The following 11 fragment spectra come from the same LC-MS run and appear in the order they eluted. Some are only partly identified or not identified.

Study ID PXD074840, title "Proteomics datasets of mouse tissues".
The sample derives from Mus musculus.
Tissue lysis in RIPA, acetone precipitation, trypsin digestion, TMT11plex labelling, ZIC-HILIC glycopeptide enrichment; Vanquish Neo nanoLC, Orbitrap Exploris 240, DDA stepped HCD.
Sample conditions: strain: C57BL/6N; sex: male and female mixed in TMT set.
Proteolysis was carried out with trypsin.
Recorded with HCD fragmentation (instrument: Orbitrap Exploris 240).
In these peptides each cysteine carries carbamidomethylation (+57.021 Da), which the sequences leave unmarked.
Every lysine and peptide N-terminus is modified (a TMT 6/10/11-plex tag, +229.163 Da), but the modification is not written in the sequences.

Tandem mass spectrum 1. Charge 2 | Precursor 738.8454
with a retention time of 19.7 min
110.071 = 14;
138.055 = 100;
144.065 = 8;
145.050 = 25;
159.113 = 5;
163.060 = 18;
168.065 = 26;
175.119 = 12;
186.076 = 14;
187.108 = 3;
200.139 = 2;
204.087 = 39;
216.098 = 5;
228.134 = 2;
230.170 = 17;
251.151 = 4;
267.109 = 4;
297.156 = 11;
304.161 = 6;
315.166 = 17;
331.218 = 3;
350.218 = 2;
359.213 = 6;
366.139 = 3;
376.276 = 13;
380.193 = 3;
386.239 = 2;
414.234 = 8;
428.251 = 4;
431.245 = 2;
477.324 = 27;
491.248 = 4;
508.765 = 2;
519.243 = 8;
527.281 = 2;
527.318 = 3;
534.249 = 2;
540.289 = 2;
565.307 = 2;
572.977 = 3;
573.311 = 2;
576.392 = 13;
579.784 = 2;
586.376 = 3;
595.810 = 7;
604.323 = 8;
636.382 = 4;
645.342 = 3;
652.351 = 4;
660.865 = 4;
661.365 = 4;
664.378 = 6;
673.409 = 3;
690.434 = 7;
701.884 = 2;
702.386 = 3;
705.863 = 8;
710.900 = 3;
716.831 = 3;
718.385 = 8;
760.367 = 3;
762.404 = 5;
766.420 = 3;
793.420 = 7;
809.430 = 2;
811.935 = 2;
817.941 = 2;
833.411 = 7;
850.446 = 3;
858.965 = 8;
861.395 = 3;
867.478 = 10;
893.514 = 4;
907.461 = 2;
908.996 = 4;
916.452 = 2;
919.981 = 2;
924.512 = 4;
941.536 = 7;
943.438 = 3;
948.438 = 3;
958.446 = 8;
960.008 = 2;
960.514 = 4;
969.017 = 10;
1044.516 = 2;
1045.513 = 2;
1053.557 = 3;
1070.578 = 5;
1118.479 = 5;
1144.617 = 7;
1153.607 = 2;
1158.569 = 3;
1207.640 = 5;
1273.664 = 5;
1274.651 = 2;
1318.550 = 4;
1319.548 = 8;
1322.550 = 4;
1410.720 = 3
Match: ECPPTETEER [probable]
Calculated mass: 1475.6765 Da
Cleavages seen: 6 of 9
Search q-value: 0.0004
Source protein: Malonyl-CoA decarboxylase, mitochondrial (Mlycd, Q99J39)
Interpreted peaks: {"175.119": "y1", "230.170": "whole tag", "304.161": "y2", "331.218": "a1", "359.213": "b1", "491.248": "a2", "519.243": "b2", "534.249": "y4", "861.395": "y7", "943.438": "b6", "958.446": "y8", "1118.479": "y9"}

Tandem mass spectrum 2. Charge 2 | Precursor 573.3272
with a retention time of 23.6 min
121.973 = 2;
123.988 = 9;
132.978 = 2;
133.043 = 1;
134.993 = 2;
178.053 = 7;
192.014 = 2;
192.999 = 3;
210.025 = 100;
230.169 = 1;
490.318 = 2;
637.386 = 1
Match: DAVIQNTR [uncertain]
Interpreted peaks: {"230.169": "whole tag"}

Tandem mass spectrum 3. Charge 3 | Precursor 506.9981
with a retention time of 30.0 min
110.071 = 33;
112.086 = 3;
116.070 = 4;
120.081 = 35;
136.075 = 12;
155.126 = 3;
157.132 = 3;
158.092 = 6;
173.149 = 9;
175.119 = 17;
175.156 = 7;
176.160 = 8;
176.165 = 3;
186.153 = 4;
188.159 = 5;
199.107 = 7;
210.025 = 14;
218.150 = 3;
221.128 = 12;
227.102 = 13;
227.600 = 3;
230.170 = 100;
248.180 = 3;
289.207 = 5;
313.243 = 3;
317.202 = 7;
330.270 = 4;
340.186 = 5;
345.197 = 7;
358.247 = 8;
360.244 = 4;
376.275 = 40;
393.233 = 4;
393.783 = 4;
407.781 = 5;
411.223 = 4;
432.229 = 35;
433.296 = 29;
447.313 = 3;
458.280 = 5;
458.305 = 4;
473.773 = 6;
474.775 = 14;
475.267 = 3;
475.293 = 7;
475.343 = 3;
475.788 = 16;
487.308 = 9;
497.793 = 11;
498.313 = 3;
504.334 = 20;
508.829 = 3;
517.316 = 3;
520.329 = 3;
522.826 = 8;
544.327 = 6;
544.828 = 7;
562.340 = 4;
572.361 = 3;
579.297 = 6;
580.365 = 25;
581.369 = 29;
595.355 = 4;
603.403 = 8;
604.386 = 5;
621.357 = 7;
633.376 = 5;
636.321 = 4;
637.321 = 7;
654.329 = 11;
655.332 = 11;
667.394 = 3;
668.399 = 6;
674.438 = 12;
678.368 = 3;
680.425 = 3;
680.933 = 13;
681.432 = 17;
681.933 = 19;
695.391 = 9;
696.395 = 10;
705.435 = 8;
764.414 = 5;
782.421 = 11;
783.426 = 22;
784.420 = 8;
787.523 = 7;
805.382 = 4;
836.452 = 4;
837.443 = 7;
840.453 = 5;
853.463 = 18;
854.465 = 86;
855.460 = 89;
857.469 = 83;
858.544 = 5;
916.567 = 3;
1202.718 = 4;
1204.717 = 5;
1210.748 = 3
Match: KGAVTEVK [probable]
Calculated mass: 1517.9750 Da
Cleavages seen: 5 of 7
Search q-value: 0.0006
Source protein: Cathepsin F (Ctsf, Q9R013)
Interpreted peaks: {"230.170": "whole tag", "358.247": "b3++", "376.275": "y1", "407.781": "b4++", "458.305": "b5++", "475.343": "y2", "522.826": "b6++", "572.361": "b7++", "604.386": "y3", "705.435": "y4"}

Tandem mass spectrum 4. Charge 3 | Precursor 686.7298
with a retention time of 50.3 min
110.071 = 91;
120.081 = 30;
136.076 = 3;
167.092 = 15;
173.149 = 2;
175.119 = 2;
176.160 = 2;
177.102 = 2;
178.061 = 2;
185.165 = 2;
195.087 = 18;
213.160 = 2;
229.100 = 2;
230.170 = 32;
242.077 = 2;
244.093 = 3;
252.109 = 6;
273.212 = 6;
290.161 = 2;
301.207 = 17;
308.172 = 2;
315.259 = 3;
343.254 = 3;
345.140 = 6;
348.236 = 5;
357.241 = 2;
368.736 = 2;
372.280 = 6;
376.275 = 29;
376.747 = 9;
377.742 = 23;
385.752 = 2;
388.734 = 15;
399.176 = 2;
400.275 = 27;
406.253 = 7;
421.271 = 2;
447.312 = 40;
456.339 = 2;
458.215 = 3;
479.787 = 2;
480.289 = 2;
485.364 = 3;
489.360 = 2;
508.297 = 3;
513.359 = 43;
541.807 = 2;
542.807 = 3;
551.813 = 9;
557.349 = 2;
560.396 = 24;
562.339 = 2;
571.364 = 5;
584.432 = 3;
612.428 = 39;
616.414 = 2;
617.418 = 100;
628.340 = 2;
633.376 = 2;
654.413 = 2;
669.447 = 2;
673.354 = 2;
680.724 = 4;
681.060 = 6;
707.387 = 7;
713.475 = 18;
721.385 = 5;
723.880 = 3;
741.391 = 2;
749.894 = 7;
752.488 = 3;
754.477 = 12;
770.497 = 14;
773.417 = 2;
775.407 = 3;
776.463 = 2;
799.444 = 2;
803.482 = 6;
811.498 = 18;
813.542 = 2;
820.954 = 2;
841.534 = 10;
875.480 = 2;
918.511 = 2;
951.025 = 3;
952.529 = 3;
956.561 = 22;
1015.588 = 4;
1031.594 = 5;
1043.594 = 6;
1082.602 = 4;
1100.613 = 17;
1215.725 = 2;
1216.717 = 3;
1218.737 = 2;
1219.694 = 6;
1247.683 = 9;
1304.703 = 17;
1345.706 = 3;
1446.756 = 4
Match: AVLVTGADSGFGHGLAK [secure]
Calculated mass: 2057.1675 Da
Cleavages seen: 16 of 16
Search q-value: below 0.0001
Source protein: Estradiol 17-beta-dehydrogenase 2 (Hsd17b2, P51658)
Interpreted peaks: {"110.071": "H immonium", "120.081": "F immonium", "167.092": "GH-CO internal", "185.165": "VL-CO internal", "195.087": "GH internal", "213.160": "VL internal", "230.170": "whole tag", "244.093": "GAD internal", "252.109": "GHG internal", "273.212": "a1", "301.207": "b1", "308.172": "HGL internal", "345.140": "TGAD internal", "372.280": "a2", "376.275": "y1", "377.742": "y5++", "399.176": "GFGH internal", "400.275": "b2", "406.253": "y6++", "447.312": "y2", "479.787": "y7++", "480.289": "y7++ isotope", "485.364": "a3", "508.297": "y8++", "513.359": "b3", "542.807": "y9-H2O++", "551.813": "y9++", "560.396": "y3", "584.432": "a4", "612.428": "b4", "617.418": "y4", "673.354": "y12++", "680.724": "prec-H2O+++", "681.060": "prec-NH3+++", "713.475": "b5", "721.385": "b13++", "723.880": "y13++", "749.894": "b14++", "752.488": "b6-H2O", "754.477": "y5", "770.497": "b6", "773.417": "y14++", "811.498": "y6", "813.542": "a7", "820.954": "y15-H2O++", "841.534": "b7", "956.561": "b8", "1015.588": "y8", "1043.594": "b9", "1082.602": "b10-H2O", "1100.613": "b10", "1219.694": "a11", "1247.683": "b11", "1304.703": "b12", "1345.706": "y12", "1446.756": "y13"}

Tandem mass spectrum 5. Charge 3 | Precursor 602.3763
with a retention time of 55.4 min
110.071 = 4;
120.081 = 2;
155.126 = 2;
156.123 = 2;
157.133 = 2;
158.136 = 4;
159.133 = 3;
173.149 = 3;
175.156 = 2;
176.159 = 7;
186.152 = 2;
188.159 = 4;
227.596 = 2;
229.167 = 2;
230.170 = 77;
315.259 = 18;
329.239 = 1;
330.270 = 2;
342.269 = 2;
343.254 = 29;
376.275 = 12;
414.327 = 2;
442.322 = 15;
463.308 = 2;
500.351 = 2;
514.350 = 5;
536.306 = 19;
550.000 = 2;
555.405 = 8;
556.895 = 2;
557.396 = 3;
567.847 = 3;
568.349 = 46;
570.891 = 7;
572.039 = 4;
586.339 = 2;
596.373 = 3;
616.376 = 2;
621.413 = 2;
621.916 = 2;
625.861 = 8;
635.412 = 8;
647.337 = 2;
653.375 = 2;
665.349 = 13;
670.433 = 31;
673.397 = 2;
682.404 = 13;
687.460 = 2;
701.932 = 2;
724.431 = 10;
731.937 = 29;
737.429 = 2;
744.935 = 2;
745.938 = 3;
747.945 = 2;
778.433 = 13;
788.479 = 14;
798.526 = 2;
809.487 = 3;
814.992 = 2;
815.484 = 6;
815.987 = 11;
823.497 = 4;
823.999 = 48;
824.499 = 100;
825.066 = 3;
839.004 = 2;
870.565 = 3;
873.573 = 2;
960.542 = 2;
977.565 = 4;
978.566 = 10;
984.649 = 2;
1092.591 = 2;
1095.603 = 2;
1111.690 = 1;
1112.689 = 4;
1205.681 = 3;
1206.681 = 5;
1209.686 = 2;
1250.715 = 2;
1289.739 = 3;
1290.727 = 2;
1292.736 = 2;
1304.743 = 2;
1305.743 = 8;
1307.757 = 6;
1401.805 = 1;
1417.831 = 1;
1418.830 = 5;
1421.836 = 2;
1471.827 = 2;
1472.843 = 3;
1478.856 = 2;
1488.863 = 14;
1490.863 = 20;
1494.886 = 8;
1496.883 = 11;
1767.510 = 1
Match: IVLDKLECK [secure]
Calculated mass: 1804.1101 Da
Cleavages seen: 8 of 8
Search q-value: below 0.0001
Source protein: GTP cyclohydrolase 1 feedback regulatory protein (Gchfr, P99025)
Interpreted peaks: {"230.170": "whole tag", "315.259": "a1", "343.254": "b1", "376.275": "y1", "414.327": "a2", "442.322": "b2", "514.350": "b5++", "536.306": "y2", "555.405": "b3", "568.349": "y5++", "570.891": "b6++", "596.373": "prec-H2O+++", "625.861": "y6++", "635.412": "b7++", "647.337": "y3-H2O", "665.349": "y3", "670.433": "b4", "673.397": "y7-H2O++", "682.404": "y7++", "731.937": "y8++", "778.433": "y4", "1250.715": "y6"}

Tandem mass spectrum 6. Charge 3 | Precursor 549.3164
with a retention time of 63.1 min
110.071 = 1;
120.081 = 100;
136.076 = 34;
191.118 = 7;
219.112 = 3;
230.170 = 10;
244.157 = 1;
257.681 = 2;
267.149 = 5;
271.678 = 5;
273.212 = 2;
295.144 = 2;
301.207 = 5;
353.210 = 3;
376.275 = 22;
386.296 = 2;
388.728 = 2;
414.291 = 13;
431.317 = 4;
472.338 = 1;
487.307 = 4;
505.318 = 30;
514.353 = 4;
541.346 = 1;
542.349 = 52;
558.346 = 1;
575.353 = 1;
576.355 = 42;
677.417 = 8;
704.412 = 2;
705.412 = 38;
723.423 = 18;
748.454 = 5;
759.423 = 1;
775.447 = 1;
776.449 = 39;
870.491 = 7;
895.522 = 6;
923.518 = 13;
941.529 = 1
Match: ALQYAFFAEK [secure]
Calculated mass: 1644.9281 Da
Cleavages seen: 9 of 9
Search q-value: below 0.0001
Source protein: Peroxisomal bifunctional enzyme (Ehhadh, Q9DBM2)
Interpreted peaks: {"120.081": "F immonium", "136.076": "Y immonium", "191.118": "AF-CO internal", "219.112": "AF internal", "230.170": "whole tag", "244.157": "y2-H2O++", "267.149": "FF-CO internal", "273.212": "a1", "295.144": "FF internal", "301.207": "b1", "353.210": "y4-H2O++", "376.275": "y1", "386.296": "a2", "414.291": "b2", "487.307": "y2-H2O", "505.318": "y2", "514.353": "a3", "542.349": "b3", "558.346": "y3-H2O", "576.355": "y3", "677.417": "a4", "705.412": "b4", "723.423": "y4", "748.454": "a5", "759.423": "b5-NH3", "776.449": "b5", "870.491": "y5", "895.522": "a6", "923.518": "b6", "941.529": "y6"}

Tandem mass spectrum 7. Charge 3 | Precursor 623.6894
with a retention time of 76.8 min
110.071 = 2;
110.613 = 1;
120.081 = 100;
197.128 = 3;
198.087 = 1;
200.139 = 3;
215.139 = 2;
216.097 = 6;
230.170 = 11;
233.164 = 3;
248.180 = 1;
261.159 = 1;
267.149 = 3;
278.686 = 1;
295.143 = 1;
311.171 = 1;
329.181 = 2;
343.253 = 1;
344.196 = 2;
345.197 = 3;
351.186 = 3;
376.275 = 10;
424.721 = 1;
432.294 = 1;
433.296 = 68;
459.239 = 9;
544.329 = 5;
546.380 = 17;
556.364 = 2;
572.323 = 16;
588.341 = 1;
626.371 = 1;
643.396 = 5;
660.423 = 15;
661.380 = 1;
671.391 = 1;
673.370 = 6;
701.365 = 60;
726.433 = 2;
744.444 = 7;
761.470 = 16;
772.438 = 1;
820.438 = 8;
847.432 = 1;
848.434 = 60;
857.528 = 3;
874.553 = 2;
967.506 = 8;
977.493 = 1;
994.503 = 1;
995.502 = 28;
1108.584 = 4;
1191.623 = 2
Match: DNLEFFLTNLGK [secure]
Calculated mass: 1868.0449 Da
Cleavages seen: 11 of 11
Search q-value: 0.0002
Source protein: Fatty acid synthase (Fasn, P19096)
Interpreted peaks: {"120.081": "F immonium", "197.128": "LT-H2O internal", "198.087": "TN-H2O internal", "215.139": "LT internal", "216.097": "TN internal", "230.170": "whole tag", "233.164": "FL-CO internal", "261.159": "FL internal", "267.149": "FF-CO internal", "295.143": "FF internal", "311.171": "LTN-H2O internal", "329.181": "LTN internal", "345.197": "b1", "376.275": "y1", "433.296": "y2", "459.239": "b2", "544.329": "a3", "546.380": "y3", "572.323": "b3", "643.396": "y4-NH3", "660.423": "y4", "673.370": "a4", "701.365": "b4", "744.444": "y5-NH3", "761.470": "y5", "820.438": "a5", "848.434": "b5", "857.528": "y6-NH3", "874.553": "y6", "967.506": "a6", "977.493": "b6-H2O", "995.502": "b6", "1108.584": "b7", "1191.623": "b8-H2O"}

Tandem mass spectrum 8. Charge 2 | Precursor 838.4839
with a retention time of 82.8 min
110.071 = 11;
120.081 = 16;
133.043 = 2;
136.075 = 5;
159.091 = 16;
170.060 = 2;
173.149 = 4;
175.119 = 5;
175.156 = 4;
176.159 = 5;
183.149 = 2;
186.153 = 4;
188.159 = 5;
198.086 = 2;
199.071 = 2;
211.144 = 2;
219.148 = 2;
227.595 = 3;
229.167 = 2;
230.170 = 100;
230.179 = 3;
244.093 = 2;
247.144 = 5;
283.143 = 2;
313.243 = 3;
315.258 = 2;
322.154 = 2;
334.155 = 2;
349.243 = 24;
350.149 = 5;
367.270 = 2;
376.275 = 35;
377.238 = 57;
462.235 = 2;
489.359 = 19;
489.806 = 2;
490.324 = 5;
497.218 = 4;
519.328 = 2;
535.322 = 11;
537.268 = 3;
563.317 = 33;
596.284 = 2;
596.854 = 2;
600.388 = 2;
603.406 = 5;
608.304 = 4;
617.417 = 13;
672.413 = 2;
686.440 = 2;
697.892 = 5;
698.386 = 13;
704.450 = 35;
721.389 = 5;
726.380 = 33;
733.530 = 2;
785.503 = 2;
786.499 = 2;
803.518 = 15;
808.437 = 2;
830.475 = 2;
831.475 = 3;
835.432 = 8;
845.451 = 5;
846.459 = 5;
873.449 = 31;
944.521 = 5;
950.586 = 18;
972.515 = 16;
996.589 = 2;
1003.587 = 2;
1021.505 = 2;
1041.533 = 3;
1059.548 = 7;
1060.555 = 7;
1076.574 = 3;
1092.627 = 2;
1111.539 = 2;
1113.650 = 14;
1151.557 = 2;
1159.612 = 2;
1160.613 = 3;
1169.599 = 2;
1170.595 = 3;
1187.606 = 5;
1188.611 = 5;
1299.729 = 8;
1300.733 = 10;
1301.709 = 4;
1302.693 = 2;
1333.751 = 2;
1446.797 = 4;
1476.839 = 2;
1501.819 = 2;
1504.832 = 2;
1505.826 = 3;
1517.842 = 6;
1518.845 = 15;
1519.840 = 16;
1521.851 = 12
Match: FWYFVSQLK [secure]
Calculated mass: 1674.9539 Da
Cleavages seen: 8 of 8
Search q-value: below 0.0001
Source protein: Large ribosomal subunit protein eL20 (Rpl18a, P62717)
Interpreted peaks: {"120.081": "F immonium", "136.075": "Y immonium", "159.091": "W immonium", "219.148": "FV-CO internal", "230.170": "whole tag", "247.144": "FV internal", "322.154": "WY-CO internal", "349.243": "a1", "350.149": "WY internal", "376.275": "y1", "377.238": "b1", "462.235": "FVSQ internal", "489.359": "y2", "497.218": "WYF internal", "535.322": "a2", "563.317": "b2", "596.284": "WYFV internal", "600.388": "y3-NH3", "617.417": "y3", "686.440": "y4-H2O", "698.386": "a3", "704.450": "y4", "726.380": "b3", "785.503": "y5-H2O", "786.499": "y5-NH3", "803.518": "y5", "845.451": "a4", "846.459": "a4 isotope", "873.449": "b4", "944.521": "a5", "950.586": "y6", "972.515": "b5", "1041.533": "b6-H2O", "1059.548": "b6", "1060.555": "b6 isotope", "1113.650": "y7", "1159.612": "a7", "1160.613": "a7 isotope", "1169.599": "b7-H2O", "1170.595": "b7-H2O isotope", "1187.606": "b7", "1188.611": "b7 isotope", "1299.729": "y8", "1300.733": "y8 isotope"}

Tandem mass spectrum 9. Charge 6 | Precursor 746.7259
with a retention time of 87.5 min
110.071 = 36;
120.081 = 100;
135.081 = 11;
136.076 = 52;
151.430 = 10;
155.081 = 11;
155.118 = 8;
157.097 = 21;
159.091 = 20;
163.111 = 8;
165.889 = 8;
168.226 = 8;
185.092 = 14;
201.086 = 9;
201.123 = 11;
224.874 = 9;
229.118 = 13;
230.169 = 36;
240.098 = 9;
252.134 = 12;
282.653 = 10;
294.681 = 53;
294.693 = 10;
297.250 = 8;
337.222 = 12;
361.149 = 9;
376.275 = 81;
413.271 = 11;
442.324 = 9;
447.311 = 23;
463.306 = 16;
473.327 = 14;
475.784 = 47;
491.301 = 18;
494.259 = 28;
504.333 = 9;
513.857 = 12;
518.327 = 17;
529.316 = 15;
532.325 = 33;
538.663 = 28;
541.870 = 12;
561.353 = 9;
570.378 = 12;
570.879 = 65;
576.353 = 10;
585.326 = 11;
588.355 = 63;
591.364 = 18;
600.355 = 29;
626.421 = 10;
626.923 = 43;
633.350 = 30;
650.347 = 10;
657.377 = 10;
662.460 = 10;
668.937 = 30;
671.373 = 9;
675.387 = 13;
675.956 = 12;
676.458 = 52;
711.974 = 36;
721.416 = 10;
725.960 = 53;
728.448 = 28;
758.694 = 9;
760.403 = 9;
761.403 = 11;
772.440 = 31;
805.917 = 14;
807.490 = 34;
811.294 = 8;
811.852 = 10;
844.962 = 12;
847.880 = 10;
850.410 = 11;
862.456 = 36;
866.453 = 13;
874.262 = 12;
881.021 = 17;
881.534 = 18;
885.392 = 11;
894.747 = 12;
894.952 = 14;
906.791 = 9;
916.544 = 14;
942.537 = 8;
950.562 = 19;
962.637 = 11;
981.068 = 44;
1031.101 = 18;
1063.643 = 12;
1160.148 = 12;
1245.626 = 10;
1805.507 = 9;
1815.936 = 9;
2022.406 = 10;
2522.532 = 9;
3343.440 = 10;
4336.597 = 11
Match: LVLNKNPVNYFAEVEQMAFDPSNMPPGIEPSPDK [probable]
Calculated mass: 4474.3161 Da
Cleavages seen: 15 of 33
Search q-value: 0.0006
Source protein: Catalase (Cat, P24270)
Interpreted peaks: {"120.081": "F immonium", "136.076": "Y immonium", "230.169": "whole tag", "252.134": "PPG internal", "294.681": "y3++", "376.275": "y1", "442.324": "b2", "491.301": "y2", "494.259": "PPGIE internal", "513.857": "b5++", "570.879": "b6++", "588.355": "y3", "633.350": "y10++", "657.377": "y4-H2O", "668.937": "b8++", "675.387": "y4", "725.960": "b9++", "772.440": "y5", "807.490": "b10++", "881.021": "b11++", "916.544": "b12++", "981.068": "b13++"}

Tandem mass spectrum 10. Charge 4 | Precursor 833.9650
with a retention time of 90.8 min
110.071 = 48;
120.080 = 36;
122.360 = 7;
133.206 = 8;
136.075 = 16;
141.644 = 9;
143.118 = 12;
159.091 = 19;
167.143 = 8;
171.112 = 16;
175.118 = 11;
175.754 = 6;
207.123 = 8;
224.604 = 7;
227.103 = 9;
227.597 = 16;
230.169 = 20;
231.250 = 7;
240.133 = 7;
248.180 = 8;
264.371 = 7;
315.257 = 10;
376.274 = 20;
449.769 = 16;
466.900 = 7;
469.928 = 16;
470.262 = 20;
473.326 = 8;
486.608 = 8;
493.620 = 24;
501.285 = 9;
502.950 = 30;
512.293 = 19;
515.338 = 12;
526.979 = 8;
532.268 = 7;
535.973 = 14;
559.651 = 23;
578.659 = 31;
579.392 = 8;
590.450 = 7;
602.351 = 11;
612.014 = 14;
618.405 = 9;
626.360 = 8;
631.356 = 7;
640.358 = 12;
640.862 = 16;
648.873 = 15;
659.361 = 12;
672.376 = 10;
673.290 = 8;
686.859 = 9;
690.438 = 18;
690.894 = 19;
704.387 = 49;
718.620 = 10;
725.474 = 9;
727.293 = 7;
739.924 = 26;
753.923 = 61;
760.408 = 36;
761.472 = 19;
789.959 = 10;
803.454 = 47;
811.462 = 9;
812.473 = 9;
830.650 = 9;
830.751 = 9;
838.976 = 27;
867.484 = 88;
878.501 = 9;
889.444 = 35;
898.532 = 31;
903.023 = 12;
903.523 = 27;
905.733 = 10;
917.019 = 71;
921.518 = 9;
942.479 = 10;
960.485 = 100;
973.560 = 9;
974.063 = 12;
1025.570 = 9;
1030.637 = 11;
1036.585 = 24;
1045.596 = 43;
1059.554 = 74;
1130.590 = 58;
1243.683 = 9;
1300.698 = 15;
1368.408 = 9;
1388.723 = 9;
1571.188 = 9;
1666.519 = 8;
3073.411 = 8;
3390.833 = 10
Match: IYLAAHFPHQVVAGVLSGIAVAETFSHIR [secure]
Calculated mass: 3331.8396 Da
Cleavages seen: 22 of 28
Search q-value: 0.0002
Source protein: Glucose-6-phosphatase catalytic subunit 1 (G6pc1, P35576)
Interpreted peaks: {"110.071": "H immonium", "120.080": "F immonium", "136.075": "Y immonium", "143.118": "VA-CO internal", "171.112": "VA internal", "175.118": "y1", "230.169": "whole tag", "315.257": "a1", "449.769": "b6++", "469.928": "b10+++", "470.262": "b10+++ isotope", "502.950": "b11+++", "512.293": "y4", "535.973": "b12+++", "559.651": "b13+++", "578.659": "b14+++", "631.356": "b9-H2O++", "640.358": "b9++", "640.862": "b9++ isotope", "659.361": "y5", "690.438": "b4", "704.387": "b10++", "753.923": "b11++", "760.408": "y6", "761.472": "b5", "803.454": "b12++", "838.976": "b13++", "867.484": "b14++", "889.444": "y7", "898.532": "b6", "917.019": "b15++", "942.479": "y8-H2O", "960.485": "y8", "973.560": "b16++", "974.063": "b16++ isotope", "1036.585": "b18-H2O++", "1045.596": "b7", "1059.554": "y9", "1130.590": "y10", "1243.683": "y11", "1300.698": "y12"}

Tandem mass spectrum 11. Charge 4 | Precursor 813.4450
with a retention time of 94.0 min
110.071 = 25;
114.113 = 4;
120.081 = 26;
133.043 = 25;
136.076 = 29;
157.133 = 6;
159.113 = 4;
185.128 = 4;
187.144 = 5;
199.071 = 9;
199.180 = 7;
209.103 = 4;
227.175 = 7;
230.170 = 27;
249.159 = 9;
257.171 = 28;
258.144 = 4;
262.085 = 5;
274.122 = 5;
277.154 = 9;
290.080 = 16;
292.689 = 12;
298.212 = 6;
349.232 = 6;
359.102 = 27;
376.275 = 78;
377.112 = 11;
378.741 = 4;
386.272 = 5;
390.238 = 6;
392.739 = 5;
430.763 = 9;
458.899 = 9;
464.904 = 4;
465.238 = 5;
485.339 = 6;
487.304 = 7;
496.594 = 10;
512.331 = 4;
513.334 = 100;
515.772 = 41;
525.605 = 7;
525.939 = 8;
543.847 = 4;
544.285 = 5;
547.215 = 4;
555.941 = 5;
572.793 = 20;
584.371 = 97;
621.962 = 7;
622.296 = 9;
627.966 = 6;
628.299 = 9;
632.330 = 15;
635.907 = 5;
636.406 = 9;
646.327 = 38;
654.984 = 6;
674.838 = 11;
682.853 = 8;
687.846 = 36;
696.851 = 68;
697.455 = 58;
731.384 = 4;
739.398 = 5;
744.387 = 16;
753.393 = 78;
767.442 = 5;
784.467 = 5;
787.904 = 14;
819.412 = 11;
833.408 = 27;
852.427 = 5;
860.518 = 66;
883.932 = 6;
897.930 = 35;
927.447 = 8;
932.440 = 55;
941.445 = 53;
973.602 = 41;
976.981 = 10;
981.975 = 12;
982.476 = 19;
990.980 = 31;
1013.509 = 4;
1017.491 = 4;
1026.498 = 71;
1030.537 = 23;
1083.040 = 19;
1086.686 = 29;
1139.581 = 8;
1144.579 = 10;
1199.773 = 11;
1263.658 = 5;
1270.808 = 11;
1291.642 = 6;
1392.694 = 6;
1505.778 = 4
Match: RVPAMMDGGFTLCESVAILLYLAHK [secure]
Calculated mass: 3249.7482 Da
Cleavages seen: 21 of 24
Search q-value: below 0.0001
Source protein: Glutathione S-transferase theta-1 (Gstt1, Q64471)
Interpreted peaks: {"110.071": "H immonium", "120.081": "F immonium", "133.043": "C(cam) immonium", "136.076": "Y immonium", "157.133": "AI-CO internal", "185.128": "AI internal", "199.180": "IL-CO internal", "209.103": "AH internal", "227.175": "IL internal", "230.170": "whole tag", "249.159": "LY-CO internal", "257.171": "y2++", "258.144": "SVA internal", "262.085": "CE-CO internal", "274.122": "LC internal", "277.154": "LY internal", "290.080": "CE internal", "292.689": "y3++", "298.212": "AIL internal", "349.232": "y4++", "359.102": "CES-H2O internal", "376.275": "y1", "377.112": "CES internal", "386.272": "b1", "390.238": "LLY internal", "392.739": "b5++", "430.763": "y5++", "485.339": "b2", "487.304": "y6++", "513.334": "y2", "515.772": "b7++", "543.847": "y7++", "544.285": "b8++", "572.793": "b9++", "584.371": "y3", "635.907": "y9++", "636.406": "b4-NH3", "646.327": "b10++", "687.846": "b11-H2O++", "696.851": "b11++", "697.455": "y4", "744.387": "b12-H2O++", "753.393": "b12++", "767.442": "b5-NH3", "784.467": "b5", "833.408": "b13++", "860.518": "y5", "897.930": "b14++", "932.440": "b15-H2O++", "941.445": "b15++", "973.602": "y6", "981.975": "b16-H2O++", "982.476": "b16-H2O++ isotope", "990.980": "b16++", "1013.509": "b7-NH3", "1017.491": "b17-H2O++", "1026.498": "b17++", "1030.537": "b7", "1083.040": "b18++", "1086.686": "y7", "1139.581": "b19++", "1144.579": "b9", "1199.773": "y8", "1263.658": "a10", "1270.808": "y9", "1291.642": "b10", "1392.694": "b11", "1505.778": "b12"}